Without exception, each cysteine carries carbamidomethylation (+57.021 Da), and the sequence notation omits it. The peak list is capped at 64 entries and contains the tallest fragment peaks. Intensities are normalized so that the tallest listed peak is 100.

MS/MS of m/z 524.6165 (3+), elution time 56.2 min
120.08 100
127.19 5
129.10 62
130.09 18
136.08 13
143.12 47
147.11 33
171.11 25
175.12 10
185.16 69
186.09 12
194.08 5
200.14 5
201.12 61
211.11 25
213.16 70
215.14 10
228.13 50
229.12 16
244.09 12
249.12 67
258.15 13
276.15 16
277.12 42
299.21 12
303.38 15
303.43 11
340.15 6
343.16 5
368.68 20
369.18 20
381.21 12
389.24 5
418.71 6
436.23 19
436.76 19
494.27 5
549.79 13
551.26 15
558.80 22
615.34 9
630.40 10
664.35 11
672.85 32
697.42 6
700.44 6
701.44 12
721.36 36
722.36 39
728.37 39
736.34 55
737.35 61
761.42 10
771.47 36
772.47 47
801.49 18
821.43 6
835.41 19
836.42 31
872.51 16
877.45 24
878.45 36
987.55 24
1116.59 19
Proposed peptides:
1. VQDIEDAGNKLIEK, 99%
Chemical formula: C67H114N18O25; Calculated mass: 1570.8203 Da; Error: +4.7 ppm; Intensity explained: 29%; Precursor neutral mass: 1570.828 Da; Order not shown by the fragments: V1-Q2, G8-L11
Assignments:
- 147.11: y1
- 276.15: y2
- 389.24: y3
- 801.49: y7
- 872.51: y8
- 436.76: y8^2+
- 987.55: y9
- 1116.59: y10
- 558.80: y10^2+
- 615.34: y11^2+
- 672.85: y12^2+
- 228.13: b2
- 343.16: b3
- 129.10: y1-H2O
- 130.09: y1-NH3
- 258.15: y2-H2O
- 549.79: y10-H2O^2+
- 664.35: y12-NH3^2+
- 728.37: y13-NH3^2+
- 211.11: b2-NH3
- 200.14: a2
- 244.09: DAG internal

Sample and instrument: The protease here was trypsin. Fragmentation technique: HCD.